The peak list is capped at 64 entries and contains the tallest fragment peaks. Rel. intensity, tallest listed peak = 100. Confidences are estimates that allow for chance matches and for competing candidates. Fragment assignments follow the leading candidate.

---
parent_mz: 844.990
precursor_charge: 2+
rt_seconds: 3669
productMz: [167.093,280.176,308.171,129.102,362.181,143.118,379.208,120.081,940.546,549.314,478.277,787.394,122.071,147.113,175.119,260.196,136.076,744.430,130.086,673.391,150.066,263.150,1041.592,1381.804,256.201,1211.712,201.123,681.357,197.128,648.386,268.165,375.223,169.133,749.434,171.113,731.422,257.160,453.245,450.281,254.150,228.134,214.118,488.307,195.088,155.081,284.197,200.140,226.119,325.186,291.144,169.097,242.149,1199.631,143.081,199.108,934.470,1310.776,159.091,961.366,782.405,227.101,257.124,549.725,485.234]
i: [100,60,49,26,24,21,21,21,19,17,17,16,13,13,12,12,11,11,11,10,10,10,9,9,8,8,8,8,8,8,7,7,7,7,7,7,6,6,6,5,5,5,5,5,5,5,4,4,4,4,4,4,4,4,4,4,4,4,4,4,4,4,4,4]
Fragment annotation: 147.113 y(1), 260.196 y(2), 375.223 y(3), 488.307 y(4), 673.391 y(6), 744.430 y(7), 940.546 y(9), 1041.592 y(10), 1310.776 y(13), 1381.804 y(14), 195.088 b(1), 308.171 b(2), 379.208 b(3), 478.277 b(4), 549.314 b(5), 648.386 b(6), 749.434 b(7), 129.102 y(1)-18, 130.086 y(1)-17, 731.422 b(7)-18, 167.093 a(1), 280.176 a(2), 450.281 a(4), 143.118 int(AV-28), 169.133 int(PV-28), 171.113 int(AV), 197.128 int(PV), 199.108 int(TP), 201.123 int(VT), 228.134 int(VAG), 242.149 int(QL), 257.124 int(AGQ), 268.165 int(PVA), 284.197 int(LAV), 325.186 int(PVAG), 453.245 int(PVAGQ)
What it could be: {"(+57.02)-HLAVAVTPVAGQLDLK": "tentative, 60%", "H(+57.02)LAVAVTPVAGQLDLK": "speculative, 25%"}
The peaks do not settle the modification site.
Organism: Escherichia coli

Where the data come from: Source organism: Escherichia coli. The sample was digested using trypsin. Instrument = Q Exactive; fragmentation = HCD.